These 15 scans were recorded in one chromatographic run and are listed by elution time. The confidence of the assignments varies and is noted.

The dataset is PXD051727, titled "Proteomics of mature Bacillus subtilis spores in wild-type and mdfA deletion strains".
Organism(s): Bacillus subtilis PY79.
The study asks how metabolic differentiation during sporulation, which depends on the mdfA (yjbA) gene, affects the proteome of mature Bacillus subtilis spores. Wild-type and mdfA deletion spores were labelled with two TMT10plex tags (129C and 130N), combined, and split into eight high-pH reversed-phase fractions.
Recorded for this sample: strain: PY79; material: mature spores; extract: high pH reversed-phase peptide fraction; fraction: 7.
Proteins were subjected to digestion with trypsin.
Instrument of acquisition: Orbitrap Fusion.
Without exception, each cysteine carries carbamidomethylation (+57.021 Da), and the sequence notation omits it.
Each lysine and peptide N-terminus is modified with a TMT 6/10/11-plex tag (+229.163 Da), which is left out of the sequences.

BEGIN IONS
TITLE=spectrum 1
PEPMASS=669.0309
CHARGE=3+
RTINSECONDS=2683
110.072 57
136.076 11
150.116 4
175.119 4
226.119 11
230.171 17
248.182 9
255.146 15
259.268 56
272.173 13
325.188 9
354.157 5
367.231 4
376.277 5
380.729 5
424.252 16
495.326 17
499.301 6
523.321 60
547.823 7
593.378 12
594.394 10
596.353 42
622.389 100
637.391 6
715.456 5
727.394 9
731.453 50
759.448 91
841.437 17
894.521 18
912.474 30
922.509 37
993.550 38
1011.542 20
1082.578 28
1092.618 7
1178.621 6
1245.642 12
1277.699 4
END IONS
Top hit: HGVVHYAVANMPGAVPR isolated at M+1
Assignment confidence: 99%
Close rivals: n/a
Bond coverage: 14 of 16; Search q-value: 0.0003
Peak labels: 622.389 = b4, 759.448 = b5, 523.321 = b3, 110.072 = imm. H, 731.453 = a5, 596.353 = y6, 993.550 = b7, 922.509 = b6, 912.474 = y9, 1082.578 = y11, 1011.542 = y10, 894.521 = a6, 495.326 = a3, 841.437 = y8, 230.171 = cleaved tag, 424.252 = b2, 255.146 = y2-NH3, 272.173 = y2, 1245.642 = y12, 226.119 = internal-PGA, 136.076 = imm. Y, 594.394 = a4, 325.188 = internal-PGAV, 727.394 = y7, 1092.618 = b8, 499.301 = y5, 367.231 = b1, 1277.699 = b10, 175.119 = y1

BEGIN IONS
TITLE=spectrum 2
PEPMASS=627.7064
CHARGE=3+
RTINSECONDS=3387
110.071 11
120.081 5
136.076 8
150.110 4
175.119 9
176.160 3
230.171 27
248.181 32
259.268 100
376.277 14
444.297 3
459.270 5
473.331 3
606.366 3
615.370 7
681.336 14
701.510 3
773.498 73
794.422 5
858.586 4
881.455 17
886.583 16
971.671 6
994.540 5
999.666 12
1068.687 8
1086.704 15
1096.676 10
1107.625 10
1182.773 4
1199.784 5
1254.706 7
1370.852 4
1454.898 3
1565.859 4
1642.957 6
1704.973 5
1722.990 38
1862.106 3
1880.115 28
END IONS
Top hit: KADLISIGGGTYAR isolated at M+1
Assignment confidence: 99%
Close rivals: n/a
Bond coverage: 7 of 13; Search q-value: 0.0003
Peak labels: 773.498 = b3, 1880.115 = parent, 230.171 = cleaved tag, 881.455 = y9, 886.583 = b4, 1086.704 = b6, 681.336 = y7, 999.666 = b5, 1107.625 = y11, 175.119 = y1, 1068.687 = b6-H2O, 136.076 = imm. Y, 971.671 = a5, 994.540 = y10, 1199.784 = b7, 794.422 = y8, 1370.852 = b10, 858.586 = a4

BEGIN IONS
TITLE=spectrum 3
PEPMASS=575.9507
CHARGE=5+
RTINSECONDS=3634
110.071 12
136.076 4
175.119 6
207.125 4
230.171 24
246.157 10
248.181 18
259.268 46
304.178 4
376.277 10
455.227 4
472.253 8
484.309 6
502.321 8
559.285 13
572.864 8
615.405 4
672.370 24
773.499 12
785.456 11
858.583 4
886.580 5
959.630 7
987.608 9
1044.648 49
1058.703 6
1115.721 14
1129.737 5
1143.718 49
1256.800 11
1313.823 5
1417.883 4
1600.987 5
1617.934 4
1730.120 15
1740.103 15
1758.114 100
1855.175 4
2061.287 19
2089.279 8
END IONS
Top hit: KGEITGVIGSKPPHILSPEAR isolated at M+2
Assignment confidence: 99%
Close rivals: n/a
Bond coverage: 14 of 20; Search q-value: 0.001
Peak labels: 1758.114 = b11, 1143.718 = b7, 1044.648 = b6, 672.370 = y6, 230.171 = cleaved tag, 2061.287 = a14, 1730.120 = a11, 1740.103 = b11-H2O, 1115.721 = a7, 559.285 = y5, 773.499 = b3, 110.071 = imm. H, 785.456 = y7, 1256.800 = b8, 246.157 = y2, 2089.279 = b14, 502.321 = internal-GSK, 472.253 = y4, 175.119 = y1, 484.309 = internal-GSK-H2O, 886.580 = b4, 1313.823 = b9, 1617.934 = y13, 1855.175 = b12, 858.583 = a4, 455.227 = y4-NH3, 615.405 = internal-IGSK

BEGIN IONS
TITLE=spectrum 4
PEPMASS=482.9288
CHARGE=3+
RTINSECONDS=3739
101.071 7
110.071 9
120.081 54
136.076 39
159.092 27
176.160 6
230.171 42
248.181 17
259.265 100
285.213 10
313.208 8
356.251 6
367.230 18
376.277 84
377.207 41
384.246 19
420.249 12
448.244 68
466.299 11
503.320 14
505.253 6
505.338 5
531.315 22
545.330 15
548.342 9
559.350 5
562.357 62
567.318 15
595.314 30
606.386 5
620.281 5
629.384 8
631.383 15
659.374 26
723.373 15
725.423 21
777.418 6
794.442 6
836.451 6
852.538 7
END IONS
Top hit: HVFTIDW[Oxidation]AGR
Assignment confidence: 35%
Close rivals: n/a
Peak labels: 120.081 = imm. F, 230.171 = cleaved tag, 159.092 = imm. W, 367.230 = b1, 466.299 = b2, 110.071 = imm. H, 505.253 = y4, 620.281 = y5

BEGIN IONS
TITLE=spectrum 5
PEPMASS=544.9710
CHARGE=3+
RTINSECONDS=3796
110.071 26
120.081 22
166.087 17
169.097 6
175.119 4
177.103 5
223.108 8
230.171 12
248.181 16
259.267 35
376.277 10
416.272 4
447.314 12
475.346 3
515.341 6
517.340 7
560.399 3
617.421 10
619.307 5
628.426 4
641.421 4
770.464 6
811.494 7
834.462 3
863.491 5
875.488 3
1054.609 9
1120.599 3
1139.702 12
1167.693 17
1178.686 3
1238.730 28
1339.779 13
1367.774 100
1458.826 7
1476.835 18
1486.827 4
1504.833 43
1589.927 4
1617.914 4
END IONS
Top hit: VSVITFHSLEDR isolated at M+1
Assignment confidence: 70%
Close rivals: n/a
Peak labels: 110.071 = imm. H, 120.081 = imm. F, 230.171 = cleaved tag, 515.341 = b3, 619.307 = y5, 628.426 = b4, 175.119 = y1, 416.272 = b2

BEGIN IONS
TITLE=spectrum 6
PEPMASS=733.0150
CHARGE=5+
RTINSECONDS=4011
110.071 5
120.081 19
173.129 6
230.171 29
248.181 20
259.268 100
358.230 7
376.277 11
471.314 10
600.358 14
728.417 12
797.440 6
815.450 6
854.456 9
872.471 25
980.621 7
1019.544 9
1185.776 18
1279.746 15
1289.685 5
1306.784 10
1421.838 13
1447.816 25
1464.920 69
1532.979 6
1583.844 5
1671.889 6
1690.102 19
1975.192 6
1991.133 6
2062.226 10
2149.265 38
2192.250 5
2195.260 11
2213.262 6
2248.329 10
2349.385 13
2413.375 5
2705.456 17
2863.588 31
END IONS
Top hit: QLEQSGFQVTVSSM[Oxidation]SDFKPNQLKK isolated at M+2
Assignment confidence: 98%
Close rivals: n/a
Bond coverage: 12 of 23; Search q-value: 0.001
Peak labels: 2149.265 = y13-CH4SO, 230.171 = cleaved tag, 872.471 = b6, 1690.102 = y8, 120.081 = imm. F, 1185.776 = y6, 600.358 = b3, 2349.385 = y15-CH4SO, 728.417 = b4, 376.277 = y1, 2195.260 = y13-H2O, 471.314 = b2, 2248.329 = y14-CH4SO, 2062.226 = y12-CH4SO, 854.456 = b6-H2O, 1019.544 = b7, 358.230 = b1, 815.450 = b5, 1975.192 = y11-CH4SO, 797.440 = b5-H2O, 2213.262 = y13, 2413.375 = y15

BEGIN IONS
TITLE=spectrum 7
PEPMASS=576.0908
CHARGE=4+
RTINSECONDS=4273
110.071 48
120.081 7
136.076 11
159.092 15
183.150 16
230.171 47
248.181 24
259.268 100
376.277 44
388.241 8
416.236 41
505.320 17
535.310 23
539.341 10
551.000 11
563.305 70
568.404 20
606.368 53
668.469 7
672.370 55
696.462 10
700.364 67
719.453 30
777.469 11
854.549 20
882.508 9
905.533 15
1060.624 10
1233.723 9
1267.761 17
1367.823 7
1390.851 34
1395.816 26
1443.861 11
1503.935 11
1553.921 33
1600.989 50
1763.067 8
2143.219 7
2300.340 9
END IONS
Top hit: GEFHPIKQWLTEK isolated at M+1
Assignment confidence: 99%
Close rivals: n/a
Bond coverage: 11 of 12; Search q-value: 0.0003
Peak labels: 563.305 = b3, 700.364 = b4, 672.370 = a4, 606.368 = y3, 1600.989 = y9, 110.071 = imm. H, 230.171 = cleaved tag, 376.277 = y1, 416.236 = b2, 1390.851 = y7, 719.453 = y4, 1395.816 = b8, 535.310 = a3, 568.404 = internal-PIK, 505.320 = y2, 1267.761 = b7, 159.092 = imm. W, 905.533 = y5, 1503.935 = y8, 696.462 = internal-PIKQ, 2300.340 = parent, 388.241 = a2, 120.081 = imm. F, 1367.823 = a8

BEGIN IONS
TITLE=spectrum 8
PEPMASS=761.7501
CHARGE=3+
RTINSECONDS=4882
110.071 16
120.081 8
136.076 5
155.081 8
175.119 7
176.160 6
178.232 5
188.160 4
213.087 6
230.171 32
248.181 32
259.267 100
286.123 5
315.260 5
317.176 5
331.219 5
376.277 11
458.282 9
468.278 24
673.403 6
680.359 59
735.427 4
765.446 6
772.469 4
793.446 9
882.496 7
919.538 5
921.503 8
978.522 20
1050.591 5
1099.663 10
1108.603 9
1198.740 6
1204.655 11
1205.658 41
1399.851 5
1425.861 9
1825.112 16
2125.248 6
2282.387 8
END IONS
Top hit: THPDLQGVPGMFVNTVALR isolated at M+2
Assignment confidence: 99%
Close rivals: n/a
Bond coverage: 11 of 18; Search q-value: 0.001
Peak labels: 680.359 = b4, 1205.658 = y11 M+1, 230.171 = cleaved tag, 468.278 = b2, 978.522 = b7, 110.071 = imm. H, 1204.655 = y11, 793.446 = b5, 120.081 = imm. F, 921.503 = b6, 175.119 = y1, 673.403 = y6, 765.446 = a5, 331.219 = b1, 286.123 = internal-PGM, 919.538 = y8, 772.469 = y7

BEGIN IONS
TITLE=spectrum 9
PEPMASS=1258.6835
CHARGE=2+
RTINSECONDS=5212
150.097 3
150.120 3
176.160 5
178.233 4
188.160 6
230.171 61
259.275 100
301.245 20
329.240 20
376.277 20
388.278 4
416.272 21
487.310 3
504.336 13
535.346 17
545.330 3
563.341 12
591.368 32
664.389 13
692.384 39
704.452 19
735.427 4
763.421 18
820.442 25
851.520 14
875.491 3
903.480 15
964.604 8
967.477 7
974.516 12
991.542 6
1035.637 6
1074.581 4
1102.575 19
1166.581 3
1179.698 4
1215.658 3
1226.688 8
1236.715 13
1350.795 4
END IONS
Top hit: VSFEAGM[Oxidation]AQLGGSALFLSQK isolated at M+1
Assignment confidence: 99%
Close rivals: n/a
Bond coverage: 17 of 19; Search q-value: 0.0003
Peak labels: 230.171 = cleaved tag, 692.384 = b4, 591.368 = y3, 820.442 = b6, 416.272 = b2, 376.277 = y1, 329.240 = b1, 301.245 = a1, 1102.575 = b9-CH4SO, 704.452 = y4, 763.421 = b5, 535.346 = a3, 903.480 = b7-CH4SO, 851.520 = y5, 664.389 = a4, 1236.715 = y10, 504.336 = y2, 563.341 = b3, 974.516 = b8-CH4SO, 964.604 = y6, 967.477 = b7, 1035.637 = y7, 388.278 = a2, 735.427 = a5, 1179.698 = y9, 545.330 = b3-H2O, 1215.658 = b10-CH4SO, 1166.581 = b9, 487.310 = y2-NH3

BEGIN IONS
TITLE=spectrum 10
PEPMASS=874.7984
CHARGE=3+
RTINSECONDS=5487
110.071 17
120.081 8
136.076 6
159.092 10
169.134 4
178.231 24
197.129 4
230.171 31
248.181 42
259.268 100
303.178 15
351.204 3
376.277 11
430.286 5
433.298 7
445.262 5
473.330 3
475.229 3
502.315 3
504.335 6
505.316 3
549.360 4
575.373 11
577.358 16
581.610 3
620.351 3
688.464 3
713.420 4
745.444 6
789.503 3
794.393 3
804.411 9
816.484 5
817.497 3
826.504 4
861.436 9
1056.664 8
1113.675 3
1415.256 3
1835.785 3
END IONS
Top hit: NTPFN[Deamidated]GISCTGWPVATIAAGK isolated at M+1
Assignment confidence: 90%
Close rivals: n/a
Bond coverage: 10 of 20
Peak labels: 230.171 = cleaved tag, 376.277 = y1, 575.373 = y4, 159.092 = imm. W, 804.411 = b5, 861.436 = b6, 120.081 = imm. F, 1056.664 = y9, 433.298 = y2, 504.335 = y3, 445.262 = b2, 789.503 = y6, 688.464 = y5

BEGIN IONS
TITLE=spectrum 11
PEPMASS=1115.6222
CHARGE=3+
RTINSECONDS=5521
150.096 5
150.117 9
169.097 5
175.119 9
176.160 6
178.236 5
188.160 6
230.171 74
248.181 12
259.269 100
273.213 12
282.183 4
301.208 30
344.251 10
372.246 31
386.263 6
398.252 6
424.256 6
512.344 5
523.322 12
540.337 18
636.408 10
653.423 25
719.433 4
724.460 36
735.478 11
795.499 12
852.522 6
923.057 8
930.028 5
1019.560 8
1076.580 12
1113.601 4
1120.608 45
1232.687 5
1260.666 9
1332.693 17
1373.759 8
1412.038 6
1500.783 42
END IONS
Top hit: AAPALAAGCTFIIKPAPDTPLSAYELAR isolated at M+1
Assignment confidence: 99%
Close rivals: n/a
Bond coverage: 15 of 27; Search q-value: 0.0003
Peak labels: 230.171 = cleaved tag, 1120.608 = y10, 1500.783 = y14, 724.460 = b6, 372.246 = b2, 301.208 = b1, 653.423 = b5, 540.337 = b4, 1332.693 = y12, 795.499 = b7, 273.213 = a1, 344.251 = a2, 1260.666 = b11, 175.119 = y1, 1019.560 = y9, 1373.759 = b12, 852.522 = b8, 424.256 = internal-PALAA, 512.344 = a4, 169.097 = internal-AP, 282.183 = internal-PAL, 1113.601 = b10

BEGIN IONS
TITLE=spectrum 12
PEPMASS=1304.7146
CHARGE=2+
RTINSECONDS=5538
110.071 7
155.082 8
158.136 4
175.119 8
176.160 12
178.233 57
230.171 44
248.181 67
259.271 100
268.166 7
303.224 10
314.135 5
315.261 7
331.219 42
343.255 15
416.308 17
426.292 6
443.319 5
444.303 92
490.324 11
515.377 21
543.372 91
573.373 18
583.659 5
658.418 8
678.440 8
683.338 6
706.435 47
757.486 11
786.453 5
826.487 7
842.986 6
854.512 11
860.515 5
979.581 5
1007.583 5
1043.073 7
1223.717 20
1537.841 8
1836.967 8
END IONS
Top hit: TLVYPGFPTDLQQPM[Oxidation]TALLTR isolated at M+1
Assignment confidence: 80%
Close rivals: n/a
Peak labels: 444.303 = b2, 543.372 = b3, 706.435 = b4, 230.171 = cleaved tag, 331.219 = b1, 515.377 = a3, 1223.717 = y11-CH4SO, 573.373 = y5, 416.308 = a2, 854.512 = y8-CH4SO, 303.224 = a1, 678.440 = a4, 175.119 = y1, 155.082 = internal-PG, 683.338 = internal-PTDLQQ, 426.292 = b2-H2O, 314.135 = internal-PTD, 1007.583 = b7, 860.515 = b6, 979.581 = a7

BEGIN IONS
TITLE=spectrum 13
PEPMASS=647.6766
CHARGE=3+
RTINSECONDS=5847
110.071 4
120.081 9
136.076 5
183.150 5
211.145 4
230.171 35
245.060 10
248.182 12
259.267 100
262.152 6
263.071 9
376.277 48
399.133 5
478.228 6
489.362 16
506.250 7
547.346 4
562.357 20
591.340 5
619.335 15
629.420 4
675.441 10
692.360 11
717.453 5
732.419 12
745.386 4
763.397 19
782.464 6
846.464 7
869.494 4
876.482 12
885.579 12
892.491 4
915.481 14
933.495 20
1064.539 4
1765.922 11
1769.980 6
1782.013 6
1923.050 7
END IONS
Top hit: M[Oxidation]EILNSMLATLSESR isolated at M+1
Assignment confidence: 99%
Close rivals: n/a
Bond coverage: 10 of 14; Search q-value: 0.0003
Peak labels: 230.171 = cleaved tag, 933.495 = b6, 763.397 = y7, 619.335 = b3, 915.481 = b6-H2O, 732.419 = b4, 876.482 = y8, 692.360 = y6, 506.250 = b2, 846.464 = b5, 478.228 = y4, 262.152 = y2, 782.464 = b5-CH4SO, 591.340 = a3, 1064.539 = b7, 869.494 = b6-CH4SO, 745.386 = y7-H2O

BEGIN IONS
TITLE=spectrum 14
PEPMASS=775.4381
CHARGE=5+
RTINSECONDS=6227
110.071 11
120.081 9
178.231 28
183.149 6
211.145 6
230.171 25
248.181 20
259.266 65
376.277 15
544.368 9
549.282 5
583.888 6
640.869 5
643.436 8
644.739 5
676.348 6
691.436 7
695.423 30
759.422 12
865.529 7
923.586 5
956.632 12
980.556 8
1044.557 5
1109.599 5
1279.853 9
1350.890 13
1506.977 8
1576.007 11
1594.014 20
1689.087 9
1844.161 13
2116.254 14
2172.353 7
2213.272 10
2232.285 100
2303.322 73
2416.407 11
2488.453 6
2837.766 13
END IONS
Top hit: VGNKVPLIAVGSIHSADDALAVIEN[Deamidated]GIPLVAM[Oxidation]GR isolated at M+1
Assignment confidence: 90%
Close rivals: n/a
Bond coverage: 13 of 33
Peak labels: 2232.285 = b18, 2303.322 = b19, 695.423 = y7-CH4SO, 230.171 = cleaved tag, 1594.014 = b12, 1844.161 = b14, 1350.890 = b9, 759.422 = y7, 956.632 = b5, 2416.407 = b20, 1576.007 = b12-H2O, 110.071 = imm. H, 1279.853 = b8, 1689.087 = b13-H2O, 980.556 = y10-CH4SO, 1506.977 = b11, 865.529 = y9-CH4SO, 211.145 = internal-PL, 183.149 = internal-PL-CO, 583.888 = b7(2+), 1109.599 = y11-CH4SO, 549.282 = y5, 1044.557 = y10

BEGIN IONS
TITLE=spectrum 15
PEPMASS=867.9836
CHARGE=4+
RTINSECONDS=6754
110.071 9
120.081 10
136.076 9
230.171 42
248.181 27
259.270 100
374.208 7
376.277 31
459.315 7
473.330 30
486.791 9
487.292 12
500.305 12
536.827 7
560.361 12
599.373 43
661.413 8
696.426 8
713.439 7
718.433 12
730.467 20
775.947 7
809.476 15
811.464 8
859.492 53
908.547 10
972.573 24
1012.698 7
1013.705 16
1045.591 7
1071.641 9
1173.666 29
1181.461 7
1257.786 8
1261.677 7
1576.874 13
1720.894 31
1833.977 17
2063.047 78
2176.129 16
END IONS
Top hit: HLLTDVHQPYGTEINDILLSALGLTM[Oxidation]K isolated at M+2
Assignment confidence: 90%
Close rivals: n/a
Bond coverage: 8 of 26; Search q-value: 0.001
Peak labels: 2063.047 = b16, 230.171 = cleaved tag, 376.277 = y1, 1720.894 = b13, 1173.666 = b8, 730.467 = y5-CH4SO, 1833.977 = b14, 2176.129 = b17, 809.476 = b5, 560.361 = y3-CH4SO, 908.547 = b6, 136.076 = imm. Y, 110.071 = imm. H, 459.315 = y2-CH4SO